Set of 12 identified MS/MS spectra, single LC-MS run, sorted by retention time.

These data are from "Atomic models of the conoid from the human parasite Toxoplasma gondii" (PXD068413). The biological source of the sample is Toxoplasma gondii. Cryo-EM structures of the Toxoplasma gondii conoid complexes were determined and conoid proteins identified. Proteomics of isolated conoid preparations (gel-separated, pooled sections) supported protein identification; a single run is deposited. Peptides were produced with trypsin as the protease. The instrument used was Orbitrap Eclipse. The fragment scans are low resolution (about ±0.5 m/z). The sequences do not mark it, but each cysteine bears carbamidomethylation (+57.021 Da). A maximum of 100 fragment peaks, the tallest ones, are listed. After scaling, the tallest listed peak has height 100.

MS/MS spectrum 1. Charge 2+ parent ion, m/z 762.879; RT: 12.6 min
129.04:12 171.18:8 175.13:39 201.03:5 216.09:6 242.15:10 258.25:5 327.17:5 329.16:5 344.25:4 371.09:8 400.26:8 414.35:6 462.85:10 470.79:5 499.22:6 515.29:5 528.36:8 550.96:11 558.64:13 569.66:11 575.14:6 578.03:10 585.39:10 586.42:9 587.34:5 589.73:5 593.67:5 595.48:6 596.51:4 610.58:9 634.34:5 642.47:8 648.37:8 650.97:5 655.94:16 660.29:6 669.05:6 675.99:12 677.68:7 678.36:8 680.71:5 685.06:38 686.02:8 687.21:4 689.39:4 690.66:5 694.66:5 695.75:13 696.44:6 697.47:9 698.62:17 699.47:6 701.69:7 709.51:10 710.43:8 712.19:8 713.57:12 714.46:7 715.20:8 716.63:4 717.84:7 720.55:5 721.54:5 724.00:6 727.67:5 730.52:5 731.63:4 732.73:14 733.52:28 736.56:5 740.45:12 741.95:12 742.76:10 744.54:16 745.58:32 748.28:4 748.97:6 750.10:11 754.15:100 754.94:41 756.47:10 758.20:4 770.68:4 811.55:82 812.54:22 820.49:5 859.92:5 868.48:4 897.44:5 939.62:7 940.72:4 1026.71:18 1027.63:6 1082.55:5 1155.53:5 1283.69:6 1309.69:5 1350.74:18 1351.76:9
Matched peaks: [(129.04, "a1"), (175.13, "y1"), (242.15, "a2"), (371.09, "a3"), (528.36, "b4"), (610.58, "y5"), (675.99, "b11 2+ or y11-H2O 2+"), (685.06, "y11 2+"), (754.15, "precursor-H2O 2+"), (868.48, "y7"), (897.44, "b7-H2O"), (1350.74, "b11"), (1351.76, "b11 M+1")]
ID: RLEEEEEAAHRR, probable
Share of listed intensity explained: 25%
Bond coverage: 5 of 11
Protein: Gliding-associated protein GAP70 (GAP70, S8F2K4)
Order not fixed by the main ion series: L2-E4, A8-R11

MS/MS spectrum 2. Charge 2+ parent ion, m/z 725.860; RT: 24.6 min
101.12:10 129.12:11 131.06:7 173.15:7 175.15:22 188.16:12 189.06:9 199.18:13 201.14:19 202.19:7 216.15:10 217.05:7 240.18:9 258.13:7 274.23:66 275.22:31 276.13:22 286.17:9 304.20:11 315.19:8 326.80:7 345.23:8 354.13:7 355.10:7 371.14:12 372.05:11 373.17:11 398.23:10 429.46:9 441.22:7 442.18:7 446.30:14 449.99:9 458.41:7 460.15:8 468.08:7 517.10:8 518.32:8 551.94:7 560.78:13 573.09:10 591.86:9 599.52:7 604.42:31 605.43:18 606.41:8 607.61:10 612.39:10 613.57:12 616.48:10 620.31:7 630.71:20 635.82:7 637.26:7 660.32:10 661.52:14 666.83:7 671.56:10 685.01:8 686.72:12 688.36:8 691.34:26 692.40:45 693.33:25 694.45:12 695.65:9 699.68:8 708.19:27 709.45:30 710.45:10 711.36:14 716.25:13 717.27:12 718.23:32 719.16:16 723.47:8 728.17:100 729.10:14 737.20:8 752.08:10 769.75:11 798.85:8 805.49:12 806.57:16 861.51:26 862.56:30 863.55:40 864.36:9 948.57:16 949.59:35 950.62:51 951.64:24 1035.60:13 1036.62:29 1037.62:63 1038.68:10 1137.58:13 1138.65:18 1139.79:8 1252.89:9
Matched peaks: [(173.15, "a2"), (175.15, "y1"), (201.14, "b2"), (274.23, "y2"), (315.19, "b3"), (398.23, "b4-H2O"), (446.30, "y4"), (604.42, "y6"), (691.34, "y7"), (861.51, "y9"), (948.57, "y10"), (1035.60, "y11")]
ID: LSNTSSGLSSAGDVR, confident
Share of listed intensity explained: 16%
Bond coverage: 10 of 14
Protein: Uncharacterized protein (TGME49_293540, A0A125YQW3)
Order not fixed by the main ion series: L1-S2, G7-L8, S10-A11, G12-D13

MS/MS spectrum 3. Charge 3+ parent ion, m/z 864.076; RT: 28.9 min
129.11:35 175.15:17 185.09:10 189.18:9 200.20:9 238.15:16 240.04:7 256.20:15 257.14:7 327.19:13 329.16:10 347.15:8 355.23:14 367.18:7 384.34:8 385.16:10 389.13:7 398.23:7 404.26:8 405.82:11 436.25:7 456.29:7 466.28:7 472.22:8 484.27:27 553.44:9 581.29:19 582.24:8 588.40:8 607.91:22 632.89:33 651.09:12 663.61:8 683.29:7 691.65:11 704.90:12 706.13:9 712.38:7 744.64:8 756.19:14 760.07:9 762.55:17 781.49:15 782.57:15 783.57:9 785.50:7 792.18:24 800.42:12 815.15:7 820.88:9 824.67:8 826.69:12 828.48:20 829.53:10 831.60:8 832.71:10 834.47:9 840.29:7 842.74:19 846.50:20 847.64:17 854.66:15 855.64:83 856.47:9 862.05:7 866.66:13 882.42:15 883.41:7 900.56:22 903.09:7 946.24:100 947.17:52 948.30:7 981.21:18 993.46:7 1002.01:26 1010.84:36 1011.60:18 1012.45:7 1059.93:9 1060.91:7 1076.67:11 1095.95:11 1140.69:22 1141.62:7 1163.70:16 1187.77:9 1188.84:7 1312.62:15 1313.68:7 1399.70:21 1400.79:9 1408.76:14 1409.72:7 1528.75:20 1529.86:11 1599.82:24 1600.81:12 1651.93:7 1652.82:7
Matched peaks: [(129.11, "y1-H2O"), (189.18, "a2"), (404.26, "y4"), (472.22, "b5"), (704.90, "y15 2+"), (760.07, "y25 3+"), (762.55, "y8"), (792.18, "y26 3+"), (826.69, "y18 2+"), (862.05, "y19 2+"), (946.24, "y21 2+"), (1010.84, "y22 2+"), (1059.93, "y23 2+"), (1076.67, "y11"), (1095.95, "y24 2+"), (1163.70, "y12"), (1187.77, "y26 2+"), (1408.76, "y15"), (1651.93, "y18"), (1652.82, "y18 M+1")]
ID: SEPSAVEPAASGVSSASGEKGEATAGEK, confident
Share of listed intensity explained: 25%
Bond coverage: 13 of 27
Protein: RNA pseudouridine synthase superfamily protein (TGME49_306660, S8EVM2)
Order not fixed by the main ion series: S1-E2, P8-A9, S11-V13, S14-A16, G18-K20, G21-T24, A25-K28

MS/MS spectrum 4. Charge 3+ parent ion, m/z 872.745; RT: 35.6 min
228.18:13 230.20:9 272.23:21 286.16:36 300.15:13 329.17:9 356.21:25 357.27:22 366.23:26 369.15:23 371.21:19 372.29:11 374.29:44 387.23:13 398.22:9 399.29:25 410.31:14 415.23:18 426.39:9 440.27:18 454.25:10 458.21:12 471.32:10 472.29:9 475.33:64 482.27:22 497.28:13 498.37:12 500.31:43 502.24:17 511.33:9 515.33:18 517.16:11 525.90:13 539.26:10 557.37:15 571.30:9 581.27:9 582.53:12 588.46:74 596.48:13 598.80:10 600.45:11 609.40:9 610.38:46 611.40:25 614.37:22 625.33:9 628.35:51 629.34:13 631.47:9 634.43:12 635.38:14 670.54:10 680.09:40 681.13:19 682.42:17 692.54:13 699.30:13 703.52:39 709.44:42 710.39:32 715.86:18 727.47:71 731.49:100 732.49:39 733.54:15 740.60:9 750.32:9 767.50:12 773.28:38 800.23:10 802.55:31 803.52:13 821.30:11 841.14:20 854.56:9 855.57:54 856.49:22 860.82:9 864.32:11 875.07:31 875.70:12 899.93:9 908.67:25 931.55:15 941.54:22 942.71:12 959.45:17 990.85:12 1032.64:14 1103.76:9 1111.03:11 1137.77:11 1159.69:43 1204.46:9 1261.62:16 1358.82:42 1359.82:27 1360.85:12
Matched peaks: [(272.23, "y2"), (300.15, "b3"), (581.27, "b6-H2O"), (634.43, "y5"), (680.09, "y13 2+"), (731.49, "y6"), (732.49, "y6 M+1"), (773.28, "y23 3+"), (802.55, "y7"), (803.52, "y7 M+1"), (908.67, "y18 2+"), (931.55, "y8"), (1032.64, "y9"), (1103.76, "y10"), (1261.62, "y12"), (1358.82, "y13"), (1359.82, "y13 M+1")]
ID: ADIPSDDSPSTTAPGTATEAPPQHPR, confident
Share of listed intensity explained: 22%
Bond coverage: 11 of 25
Protein: RING-type E3 ubiquitin transferase (TGME49_304460, A0A125YZI9)
Order not fixed by the main ion series: A1-I3, P4-S8, P9-A13, G15-T16, P22-H24, P25-R26

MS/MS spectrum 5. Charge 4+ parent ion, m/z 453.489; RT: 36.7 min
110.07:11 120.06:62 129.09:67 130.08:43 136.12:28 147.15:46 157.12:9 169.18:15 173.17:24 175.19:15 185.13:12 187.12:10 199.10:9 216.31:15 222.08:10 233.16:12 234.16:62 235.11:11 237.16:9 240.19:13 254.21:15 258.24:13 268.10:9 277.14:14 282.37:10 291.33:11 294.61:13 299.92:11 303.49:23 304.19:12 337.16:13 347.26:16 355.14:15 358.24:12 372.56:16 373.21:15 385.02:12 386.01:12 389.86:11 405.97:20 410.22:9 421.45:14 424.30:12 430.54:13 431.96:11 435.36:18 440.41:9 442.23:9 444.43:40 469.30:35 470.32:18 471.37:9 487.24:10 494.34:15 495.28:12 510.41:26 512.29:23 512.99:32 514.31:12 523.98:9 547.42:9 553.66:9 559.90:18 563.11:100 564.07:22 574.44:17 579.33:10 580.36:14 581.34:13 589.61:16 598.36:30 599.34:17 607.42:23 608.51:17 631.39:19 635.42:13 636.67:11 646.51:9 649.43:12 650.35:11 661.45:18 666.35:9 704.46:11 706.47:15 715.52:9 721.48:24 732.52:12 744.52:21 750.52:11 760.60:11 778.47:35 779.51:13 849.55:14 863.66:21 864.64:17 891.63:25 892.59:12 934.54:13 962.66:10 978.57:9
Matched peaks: [(120.06, "immonium F"), (129.09, "y1-H2O"), (136.12, "immonium Y"), (147.15, "y1"), (234.16, "y2"), (240.19, "b2-H2O"), (258.24, "b2"), (347.26, "y3"), (373.21, "b3"), (469.30, "b4-H2O"), (487.24, "b4"), (494.34, "y4"), (512.29, "y8 2+"), (563.11, "y9 2+"), (598.36, "y10 2+ or b5-H2O"), (607.42, "y5"), (704.46, "y6")]
ID: EKDNEATYRPIFISK, probable
Share of listed intensity explained: 32%
Bond coverage: 11 of 14
Order not fixed by the main ion series: E1-K2, E5-A6, Y8-R9

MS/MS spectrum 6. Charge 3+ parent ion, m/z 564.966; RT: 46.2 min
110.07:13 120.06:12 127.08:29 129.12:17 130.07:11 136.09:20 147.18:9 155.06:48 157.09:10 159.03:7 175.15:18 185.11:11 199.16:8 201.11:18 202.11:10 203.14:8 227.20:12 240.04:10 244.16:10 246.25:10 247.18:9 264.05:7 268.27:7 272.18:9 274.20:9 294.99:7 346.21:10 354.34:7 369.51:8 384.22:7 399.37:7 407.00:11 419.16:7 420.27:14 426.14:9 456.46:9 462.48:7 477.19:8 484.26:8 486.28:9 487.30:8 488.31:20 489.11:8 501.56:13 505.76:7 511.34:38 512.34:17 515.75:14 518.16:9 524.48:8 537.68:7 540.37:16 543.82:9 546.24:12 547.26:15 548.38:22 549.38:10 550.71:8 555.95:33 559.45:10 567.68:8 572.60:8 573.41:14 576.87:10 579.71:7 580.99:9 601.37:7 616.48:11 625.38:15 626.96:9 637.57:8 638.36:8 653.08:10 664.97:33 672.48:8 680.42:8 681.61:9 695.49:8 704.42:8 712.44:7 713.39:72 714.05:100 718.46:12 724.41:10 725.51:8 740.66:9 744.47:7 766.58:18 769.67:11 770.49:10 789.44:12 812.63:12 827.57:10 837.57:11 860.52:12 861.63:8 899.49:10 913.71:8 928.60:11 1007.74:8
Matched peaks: [(110.07, "immonium H"), (120.06, "immonium F"), (127.08, "a2"), (155.06, "b2"), (157.09, "y1-H2O"), (175.15, "y1"), (244.16, "y2-H2O"), (268.27, "b3"), (420.27, "y4"), (488.31, "b10 2+"), (548.38, "y5"), (616.48, "y12 2+"), (637.57, "b13 2+"), (664.97, "y13 2+"), (704.42, "y14-H2O 2+"), (713.39, "y14 2+"), (718.46, "y7"), (789.44, "y8"), (860.52, "y9"), (861.63, "y9 M+1")]
ID: GPLPPSHFAAGLQSASR, confident
Share of listed intensity explained: 29%
Bond coverage: 10 of 16
Protein: BOS complex subunit NCLN (TGME49_231130, S8EZY4)
Order not fixed by the main ion series: G1-P2, S6-F8, G11-L12, S14-S16

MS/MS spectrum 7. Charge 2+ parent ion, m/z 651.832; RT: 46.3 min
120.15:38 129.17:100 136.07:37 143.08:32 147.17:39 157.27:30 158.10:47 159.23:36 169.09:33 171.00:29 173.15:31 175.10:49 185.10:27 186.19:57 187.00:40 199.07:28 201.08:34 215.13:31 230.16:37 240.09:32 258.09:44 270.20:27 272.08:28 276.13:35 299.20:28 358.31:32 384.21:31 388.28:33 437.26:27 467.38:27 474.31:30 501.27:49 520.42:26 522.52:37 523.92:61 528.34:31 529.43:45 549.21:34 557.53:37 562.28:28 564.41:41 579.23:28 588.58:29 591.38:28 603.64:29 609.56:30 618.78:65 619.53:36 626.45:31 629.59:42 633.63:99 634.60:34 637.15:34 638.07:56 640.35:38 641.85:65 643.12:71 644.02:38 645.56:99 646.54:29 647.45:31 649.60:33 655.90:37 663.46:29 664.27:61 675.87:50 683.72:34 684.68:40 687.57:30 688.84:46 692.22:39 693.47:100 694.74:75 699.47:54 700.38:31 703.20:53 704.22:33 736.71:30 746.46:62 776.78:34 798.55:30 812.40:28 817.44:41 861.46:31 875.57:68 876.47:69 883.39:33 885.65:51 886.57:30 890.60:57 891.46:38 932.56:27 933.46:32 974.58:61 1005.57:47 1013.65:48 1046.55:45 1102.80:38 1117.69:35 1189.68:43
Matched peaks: [(157.27, "y1-H2O"), (173.15, "a2"), (175.10, "y1"), (201.08, "b2"), (230.16, "a3"), (258.09, "b3"), (643.12, "precursor-H2O 2+"), (746.46, "y6"), (875.57, "y7"), (974.58, "y8"), (1102.80, "y10"), (1189.68, "y11")]
ID: LSGAVEELEAER, probable
Share of listed intensity explained: 14%
Bond coverage: 7 of 11
Protein: PH domain-containing protein (TGME49_208340, S8GKP6)
Order not fixed by the main ion series: E7-E11

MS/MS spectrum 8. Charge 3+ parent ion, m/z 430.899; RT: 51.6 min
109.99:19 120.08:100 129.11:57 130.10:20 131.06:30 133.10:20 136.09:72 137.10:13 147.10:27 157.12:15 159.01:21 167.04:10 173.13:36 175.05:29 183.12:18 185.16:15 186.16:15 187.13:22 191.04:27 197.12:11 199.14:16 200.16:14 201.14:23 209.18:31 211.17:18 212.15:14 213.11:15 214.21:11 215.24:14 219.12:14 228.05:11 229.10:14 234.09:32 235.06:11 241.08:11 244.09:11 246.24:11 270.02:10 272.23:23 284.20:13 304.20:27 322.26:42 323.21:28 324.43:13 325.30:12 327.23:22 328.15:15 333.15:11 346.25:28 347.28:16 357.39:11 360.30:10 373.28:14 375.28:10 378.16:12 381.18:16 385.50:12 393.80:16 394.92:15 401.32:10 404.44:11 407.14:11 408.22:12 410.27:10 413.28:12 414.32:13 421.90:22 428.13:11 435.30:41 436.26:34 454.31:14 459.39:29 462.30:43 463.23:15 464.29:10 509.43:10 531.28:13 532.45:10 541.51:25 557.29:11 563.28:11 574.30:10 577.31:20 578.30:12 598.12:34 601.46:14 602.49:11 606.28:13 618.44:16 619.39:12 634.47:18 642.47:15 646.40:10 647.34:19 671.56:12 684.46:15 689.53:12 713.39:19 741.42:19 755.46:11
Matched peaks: [(159.01, "b2"), (175.05, "y1"), (346.25, "y3"), (373.28, "b4"), (410.27, "y8 2+"), (459.39, "y4"), (606.28, "y5")]
ID: SALTVAAAM[Oxidation]IGNR, probable
Share of listed intensity explained: 8%
Bond coverage: 7 of 12
Protein: CLU central domain-containing protein (TGME49_298010, S8FEI7)
Order not fixed by the main ion series: S1-A2, L3-T4, G11-N12

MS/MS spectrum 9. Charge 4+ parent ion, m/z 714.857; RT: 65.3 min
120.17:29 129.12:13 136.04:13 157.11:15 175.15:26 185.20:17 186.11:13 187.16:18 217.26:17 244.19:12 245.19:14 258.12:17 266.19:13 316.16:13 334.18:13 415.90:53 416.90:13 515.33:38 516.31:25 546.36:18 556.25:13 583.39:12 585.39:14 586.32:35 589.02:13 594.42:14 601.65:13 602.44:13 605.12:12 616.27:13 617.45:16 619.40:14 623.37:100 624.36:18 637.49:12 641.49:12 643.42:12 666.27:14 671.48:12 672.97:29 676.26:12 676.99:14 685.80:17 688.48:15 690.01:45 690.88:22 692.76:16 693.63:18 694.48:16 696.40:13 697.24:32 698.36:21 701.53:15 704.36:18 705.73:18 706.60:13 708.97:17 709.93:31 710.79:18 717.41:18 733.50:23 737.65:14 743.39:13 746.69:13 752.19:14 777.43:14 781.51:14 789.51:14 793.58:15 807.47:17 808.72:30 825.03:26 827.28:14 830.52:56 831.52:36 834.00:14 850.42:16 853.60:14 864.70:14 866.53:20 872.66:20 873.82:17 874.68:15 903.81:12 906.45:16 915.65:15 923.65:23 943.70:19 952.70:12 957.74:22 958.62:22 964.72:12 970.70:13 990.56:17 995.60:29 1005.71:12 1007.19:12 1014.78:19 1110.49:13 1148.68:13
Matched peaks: [(120.17, "immonium F"), (175.15, "y1"), (185.20, "b2"), (415.90, "y8 2+"), (515.33, "y5"), (546.36, "b5-H2O"), (586.32, "y6"), (709.93, "b14 2+"), (733.50, "y7"), (777.43, "b7"), (825.03, "b16 2+"), (830.52, "y8"), (831.52, "y8 M+1"), (943.70, "y9"), (957.74, "b19 2+")]
ID: LADYTNVPAAHAHGTEPPALPFAPGADR, confident
Share of listed intensity explained: 23%
Bond coverage: 10 of 27
Protein: Formin FRM1 (FRM1, S8F5G6)
Order not fixed by the main ion series: L1-A2, D3-V7, P8-G14, T15-E16, P17-A19, P24-D27

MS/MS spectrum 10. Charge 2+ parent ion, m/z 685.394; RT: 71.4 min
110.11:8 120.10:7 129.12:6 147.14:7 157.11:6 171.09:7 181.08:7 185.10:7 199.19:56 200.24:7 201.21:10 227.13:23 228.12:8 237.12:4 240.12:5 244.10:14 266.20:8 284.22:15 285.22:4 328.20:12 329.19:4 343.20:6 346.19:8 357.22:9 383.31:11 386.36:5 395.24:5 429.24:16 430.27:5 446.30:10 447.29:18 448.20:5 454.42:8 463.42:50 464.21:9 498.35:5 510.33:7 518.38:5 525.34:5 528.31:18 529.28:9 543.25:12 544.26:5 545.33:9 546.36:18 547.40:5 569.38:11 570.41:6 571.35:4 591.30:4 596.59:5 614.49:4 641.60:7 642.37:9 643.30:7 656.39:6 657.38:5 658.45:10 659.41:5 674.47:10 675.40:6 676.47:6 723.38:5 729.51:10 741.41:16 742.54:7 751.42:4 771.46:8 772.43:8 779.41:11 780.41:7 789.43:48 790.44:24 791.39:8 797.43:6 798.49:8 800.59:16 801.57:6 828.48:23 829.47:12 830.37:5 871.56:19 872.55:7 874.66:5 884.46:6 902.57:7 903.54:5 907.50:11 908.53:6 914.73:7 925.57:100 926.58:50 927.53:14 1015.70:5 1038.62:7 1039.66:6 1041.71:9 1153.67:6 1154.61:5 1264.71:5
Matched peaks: [(157.11, "y1-H2O"), (171.09, "b2"), (240.12, "b3-H2O"), (244.10, "y2-H2O"), (386.36, "b5"), (429.24, "y4-NH3"), (430.27, "y4-NH3 M+1"), (446.30, "y4"), (528.31, "y5-NH3"), (545.33, "y5"), (658.45, "y6"), (659.41, "y6 M+1"), (729.51, "y7"), (800.59, "y8"), (801.57, "y8 M+1"), (871.56, "y9"), (872.55, "y9 M+1"), (1041.71, "y11")]
ID: GLSAGLAAALVSPSR, probable
Share of listed intensity explained: 16%
Bond coverage: 9 of 14
Protein: Transmembrane protein (TGME49_267590, S8F244)
Order not fixed by the main ion series: G1-L2, S3-A4, S12-R15

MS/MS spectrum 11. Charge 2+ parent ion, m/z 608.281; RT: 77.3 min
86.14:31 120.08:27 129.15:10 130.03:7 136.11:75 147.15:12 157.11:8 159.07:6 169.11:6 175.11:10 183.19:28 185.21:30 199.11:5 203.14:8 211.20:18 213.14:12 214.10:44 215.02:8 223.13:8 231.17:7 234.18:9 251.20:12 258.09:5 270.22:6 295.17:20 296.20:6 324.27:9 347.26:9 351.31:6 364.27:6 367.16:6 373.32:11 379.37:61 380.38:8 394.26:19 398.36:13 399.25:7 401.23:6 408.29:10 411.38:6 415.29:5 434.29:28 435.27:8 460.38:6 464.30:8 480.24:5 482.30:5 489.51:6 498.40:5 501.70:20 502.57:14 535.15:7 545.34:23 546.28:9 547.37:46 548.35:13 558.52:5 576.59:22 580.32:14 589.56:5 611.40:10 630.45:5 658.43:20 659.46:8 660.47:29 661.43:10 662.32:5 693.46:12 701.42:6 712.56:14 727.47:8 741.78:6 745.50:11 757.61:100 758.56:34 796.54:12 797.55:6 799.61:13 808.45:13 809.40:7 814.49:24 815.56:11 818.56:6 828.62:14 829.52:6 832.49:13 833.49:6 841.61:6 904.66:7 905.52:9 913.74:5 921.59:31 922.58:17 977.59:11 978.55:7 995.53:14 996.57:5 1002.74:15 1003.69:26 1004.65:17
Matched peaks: [(86.14, "immonium L/I"), (129.15, "y1-H2O"), (147.15, "y1"), (159.07, "immonium W"), (234.18, "y2"), (295.17, "b2"), (347.26, "y5 2+"), (394.26, "y3"), (408.29, "b3"), (580.32, "y4"), (693.46, "y5"), (808.45, "y6"), (809.40, "y6 M+1"), (921.59, "y7"), (922.58, "y7 M+1")]
ID: FM[Oxidation]LDLWCSK, probable
Share of listed intensity explained: 15%
Bond coverage: 7 of 8
Protein: Rhoptry neck protein RON5 (RON5, S8ERS3)
Order not fixed by the main ion series: F1-M2

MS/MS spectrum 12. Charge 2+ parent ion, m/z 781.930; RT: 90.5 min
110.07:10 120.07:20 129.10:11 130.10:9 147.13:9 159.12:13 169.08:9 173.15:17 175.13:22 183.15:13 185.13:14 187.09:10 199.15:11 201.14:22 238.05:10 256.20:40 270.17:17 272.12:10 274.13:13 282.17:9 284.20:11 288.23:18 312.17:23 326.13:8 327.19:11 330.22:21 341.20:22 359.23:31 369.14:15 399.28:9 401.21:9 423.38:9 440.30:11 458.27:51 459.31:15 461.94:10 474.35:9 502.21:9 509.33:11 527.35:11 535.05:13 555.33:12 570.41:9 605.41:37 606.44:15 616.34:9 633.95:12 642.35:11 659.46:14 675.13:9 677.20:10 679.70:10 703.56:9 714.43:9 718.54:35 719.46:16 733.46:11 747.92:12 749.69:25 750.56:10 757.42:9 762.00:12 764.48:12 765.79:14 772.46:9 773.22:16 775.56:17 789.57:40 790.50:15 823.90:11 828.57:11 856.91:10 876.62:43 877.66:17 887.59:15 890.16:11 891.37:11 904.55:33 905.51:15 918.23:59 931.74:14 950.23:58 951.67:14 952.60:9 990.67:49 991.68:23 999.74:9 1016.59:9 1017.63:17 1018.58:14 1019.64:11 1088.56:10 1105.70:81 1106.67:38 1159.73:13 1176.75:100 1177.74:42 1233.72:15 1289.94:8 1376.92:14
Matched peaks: [(120.07, "immonium F"), (159.12, "a2"), (169.08, "b2-H2O"), (175.13, "y1"), (187.09, "b2"), (256.20, "b3-H2O"), (274.13, "b3"), (288.23, "y2"), (401.21, "y3"), (440.30, "b5-H2O"), (458.27, "b5 or y4"), (555.33, "b6-H2O"), (605.41, "y5"), (606.44, "y5 M+1"), (718.54, "y6"), (719.46, "y6 M+1"), (757.42, "b8-NH3"), (773.22, "precursor-H2O 2+"), (789.57, "y7"), (790.50, "y7 M+1"), (876.62, "y8"), (877.66, "y8 M+1"), (990.67, "y9"), (991.68, "y9 M+1"), (1088.56, "b11-NH3"), (1105.70, "y10"), (1106.67, "y10 M+1"), (1176.75, "y11"), (1177.74, "y11 M+1"), (1376.92, "y13")]
ID: VSSLADNSALFGLLR, confident
Share of listed intensity explained: 46%
Bond coverage: 12 of 14
Protein: Glycosyltransferase family protein (TGME49_266320, S8EZ51)
Order not fixed by the main ion series: V1-S2, F11-G12